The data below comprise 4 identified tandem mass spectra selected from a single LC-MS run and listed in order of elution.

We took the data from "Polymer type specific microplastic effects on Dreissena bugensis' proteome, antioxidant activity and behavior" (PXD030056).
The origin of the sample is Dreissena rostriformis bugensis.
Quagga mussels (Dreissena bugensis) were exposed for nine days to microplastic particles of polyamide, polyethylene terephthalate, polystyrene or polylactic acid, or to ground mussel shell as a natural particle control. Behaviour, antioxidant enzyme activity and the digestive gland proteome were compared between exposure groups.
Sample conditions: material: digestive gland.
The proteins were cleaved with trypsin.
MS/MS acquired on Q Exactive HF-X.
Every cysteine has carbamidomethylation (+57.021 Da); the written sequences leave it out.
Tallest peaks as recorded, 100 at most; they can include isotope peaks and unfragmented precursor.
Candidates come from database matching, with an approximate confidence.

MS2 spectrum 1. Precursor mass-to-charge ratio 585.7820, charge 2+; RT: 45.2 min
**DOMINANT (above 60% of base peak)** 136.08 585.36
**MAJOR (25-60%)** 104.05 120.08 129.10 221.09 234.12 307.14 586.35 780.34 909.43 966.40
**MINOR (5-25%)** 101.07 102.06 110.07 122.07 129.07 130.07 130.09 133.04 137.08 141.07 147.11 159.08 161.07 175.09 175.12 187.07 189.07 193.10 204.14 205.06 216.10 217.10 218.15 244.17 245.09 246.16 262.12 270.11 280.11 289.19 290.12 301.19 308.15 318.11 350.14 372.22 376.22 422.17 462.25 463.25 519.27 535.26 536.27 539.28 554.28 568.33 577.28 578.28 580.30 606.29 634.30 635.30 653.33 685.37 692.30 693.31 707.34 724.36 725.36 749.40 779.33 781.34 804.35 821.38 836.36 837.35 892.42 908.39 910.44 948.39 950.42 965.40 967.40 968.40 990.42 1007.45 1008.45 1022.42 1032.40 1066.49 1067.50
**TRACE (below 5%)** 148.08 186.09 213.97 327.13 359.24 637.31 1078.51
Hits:
* NFGQANYSAAK, 99%
Mods: none
Monoisotopic mass: 1169.5465 Da
Backbone bonds with an ion: 8 of 10
Termini: one end was not made by the enzyme
Residues the ladder does not order: N1-F2, G3-Q4
Peak annotations:
| m/z | ion |
|---|---|
| 101.07 | Imm-Q |
| 120.08 | Imm-F |
| 129.10 | y1-H2O |
| 130.09 | y1-NH3 |
| 136.08 | Imm-Y |
| 137.08 | Imm-Y+i |
| 147.11 | y1 |
| 218.15 | y2 |
| 234.12 | a2 |
| 245.09 | b2-NH3 |
| 262.12 | b2 |
| 289.19 | y3 |
| 376.22 | y4 |
| 539.28 | y5 |
| 653.33 | y6 |
| 707.34 | y7-NH3 |
| 724.36 | y7 |
| 725.36 | y7+i |
| 892.42 | y9-NH3 |
| 909.43 | y9 |
| 910.44 | y9+i |

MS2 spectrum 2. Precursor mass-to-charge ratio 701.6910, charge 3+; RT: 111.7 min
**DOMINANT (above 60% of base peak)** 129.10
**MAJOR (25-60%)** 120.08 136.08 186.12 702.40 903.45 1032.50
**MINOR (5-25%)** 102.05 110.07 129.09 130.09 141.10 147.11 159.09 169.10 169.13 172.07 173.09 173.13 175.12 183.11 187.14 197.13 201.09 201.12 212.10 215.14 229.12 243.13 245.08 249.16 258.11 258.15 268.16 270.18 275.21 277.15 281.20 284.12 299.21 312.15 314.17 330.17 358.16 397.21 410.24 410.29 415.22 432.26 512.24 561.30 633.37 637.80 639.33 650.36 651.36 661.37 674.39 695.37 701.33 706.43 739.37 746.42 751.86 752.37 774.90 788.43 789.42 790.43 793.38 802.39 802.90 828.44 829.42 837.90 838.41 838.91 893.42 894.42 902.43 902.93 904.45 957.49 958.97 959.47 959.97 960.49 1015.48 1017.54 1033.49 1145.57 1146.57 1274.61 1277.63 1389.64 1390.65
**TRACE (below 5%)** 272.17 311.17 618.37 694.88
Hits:
* GKLEATLDELEDNLEREK isolated at M+1, 99%
Mods: none
Monoisotopic mass: 2101.0539 Da
Backbone bonds with an ion: 15 of 17
Residues the ladder does not order: G1-K2, R16-E17
Peak annotations:
| m/z | ion |
|---|---|
| 102.05 | Imm-E |
| 129.10 | y1-H2O |
| 130.09 | y1-NH3 |
| 141.10 | b3-H2O²⁺ |
| 147.11 | y1 |
| 169.10 | b2-NH3 |
| 186.12 | b2 |
| 258.15 | y2-H2O |
| 281.20 | b3-H2O |
| 299.21 | b3 |
| 312.15 | int TLD-H2O |
| 314.17 | int LEA |
| 330.17 | int TLD |
| 358.16 | int LDE |
| 410.24 | b4-H2O |
| 415.22 | y3-NH3 |
| 432.26 | y3 |
| 561.30 | y4 |
| 637.80 | y10²⁺ |
| 674.39 | y5 |
| 751.86 | y12²⁺ |
| 752.37 | y12²⁺+i |
| 788.43 | y6 |
| 793.38 | y13-H2O²⁺ |
| 802.39 | y13²⁺ |
| 802.90 | y13²⁺+i |
| 828.44 | b8 |
| 837.90 | y14²⁺ |
| 893.42 | y15-H2O²⁺ |
| 902.43 | y15²⁺ |
| 902.93 | y15²⁺+i |
| 903.45 | y7 |
| 904.45 | y7+i |
| 957.49 | b9 |
| 958.97 | y16²⁺ |
| 959.47 | y16²⁺+i |
| 959.97 | y16²⁺+2i |
| 1015.48 | y8-NH3 |
| 1032.50 | y8 |
| 1033.49 | y8+i |
| 1145.57 | y9 |
| 1146.57 | y9+i |
| 1274.61 | y10 |
| 1389.64 | y11 |
| 1390.65 | y11+i |

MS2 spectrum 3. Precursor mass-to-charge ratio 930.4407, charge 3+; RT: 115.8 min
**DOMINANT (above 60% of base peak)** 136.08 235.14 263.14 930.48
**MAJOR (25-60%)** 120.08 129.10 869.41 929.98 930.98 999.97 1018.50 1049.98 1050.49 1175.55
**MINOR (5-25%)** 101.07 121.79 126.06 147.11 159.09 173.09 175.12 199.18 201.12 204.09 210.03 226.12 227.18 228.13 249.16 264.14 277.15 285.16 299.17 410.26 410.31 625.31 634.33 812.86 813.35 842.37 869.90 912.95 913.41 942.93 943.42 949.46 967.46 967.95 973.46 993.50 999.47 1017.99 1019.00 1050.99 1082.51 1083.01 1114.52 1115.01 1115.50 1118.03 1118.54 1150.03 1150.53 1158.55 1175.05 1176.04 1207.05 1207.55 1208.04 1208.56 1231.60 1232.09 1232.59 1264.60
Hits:
* VYLNAETLM[Oxidation]LNIQDEEFDRSSER isolated at M+1, 98%
Mods: oxidation on M9
Monoisotopic mass: 2787.3021 Da
Backbone bonds with an ion: 11 of 22
Residues the ladder does not order: V1-Y2, N11-D18, R19-E22
Peak annotations:
| m/z | ion |
|---|---|
| 101.07 | Imm-Q |
| 120.08 | Imm-F |
| 136.08 | Imm-Y |
| 175.12 | y1 |
| 228.13 | int LN |
| 235.14 | a2 |
| 263.14 | b2 |
| 264.14 | b2+i |
| 299.17 | int LNA |
| 634.33 | y5 |
| 812.86 | y13²⁺ |
| 813.35 | y13²⁺+i |
| 869.41 | y14²⁺ |
| 942.93 | y15²⁺ |
| 999.47 | y16²⁺ |
| 999.97 | y16²⁺+i |
| 1017.99 | y17-CH4SO²⁺ |
| 1018.50 | y17-CH4SO²⁺+i |
| 1019.00 | y17-CH4SO²⁺+2i |
| 1049.98 | y17²⁺ |
| 1050.49 | y17²⁺+i |
| 1050.99 | y17²⁺+2i |
| 1114.52 | y18²⁺ |
| 1115.01 | y18²⁺+i |
| 1118.03 | y19-CH4SO²⁺ |
| 1118.54 | y19-CH4SO²⁺+i |
| 1150.03 | y19²⁺ |
| 1150.53 | y19²⁺+i |
| 1175.05 | y20-CH4SO²⁺ |
| 1175.55 | y20-CH4SO²⁺+i |
| 1207.05 | y20²⁺ |
| 1207.55 | y20²⁺+i |
| 1208.04 | y20²⁺+2i |

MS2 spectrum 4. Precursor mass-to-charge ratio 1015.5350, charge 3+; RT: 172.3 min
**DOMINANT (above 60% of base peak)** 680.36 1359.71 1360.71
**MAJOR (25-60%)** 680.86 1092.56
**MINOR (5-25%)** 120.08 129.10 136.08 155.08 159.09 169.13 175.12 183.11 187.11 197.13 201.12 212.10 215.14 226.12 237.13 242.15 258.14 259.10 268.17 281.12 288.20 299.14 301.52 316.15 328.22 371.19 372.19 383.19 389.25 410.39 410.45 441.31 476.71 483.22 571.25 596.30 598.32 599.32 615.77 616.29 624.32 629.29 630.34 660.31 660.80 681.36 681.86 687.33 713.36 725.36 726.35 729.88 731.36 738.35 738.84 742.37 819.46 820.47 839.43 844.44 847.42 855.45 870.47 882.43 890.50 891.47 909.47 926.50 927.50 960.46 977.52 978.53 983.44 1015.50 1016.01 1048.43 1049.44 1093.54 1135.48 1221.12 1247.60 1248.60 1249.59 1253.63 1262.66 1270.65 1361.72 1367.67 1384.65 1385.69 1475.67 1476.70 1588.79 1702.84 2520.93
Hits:
* GSNLQEILASTGVSVEVPGLDSASETITLR isolated at M+1, 99%
Mods: none
Monoisotopic mass: 3042.5721 Da
Backbone bonds with an ion: 17 of 29
Residues the ladder does not order: G1-N3, Q5-E6, S10-V13, S14-E16, G19-L20, S24-I27
Peak annotations:
| m/z | ion |
|---|---|
| 175.12 | y1 |
| 258.14 | int TGV |
| 259.10 | b3 |
| 268.17 | int PGL |
| 288.20 | y2 |
| 316.15 | int SVE |
| 328.22 | int ITL |
| 371.19 | int LQE |
| 372.19 | b4 |
| 383.19 | int EVPG |
| 389.25 | y3 |
| 483.22 | b5-NH3 |
| 629.29 | b6 |
| 680.36 | y13²⁺ |
| 680.86 | y13²⁺+i |
| 681.36 | y13²⁺+2i |
| 681.86 | y13²⁺+3i |
| 725.36 | b7-NH3 |
| 729.88 | y14²⁺ |
| 742.37 | b7 |
| 819.46 | y7 |
| 855.45 | b8 |
| 890.50 | y8 |
| 909.47 | b9-NH3 |
| 926.50 | b9 |
| 927.50 | b9+i |
| 977.52 | y9 |
| 1092.56 | y10 |
| 1253.63 | b13-NH3 |
| 1262.66 | y12 |
| 1270.65 | b13 |
| 1359.71 | y13 |
| 1360.71 | y13+i |
| 1361.72 | y13+2i |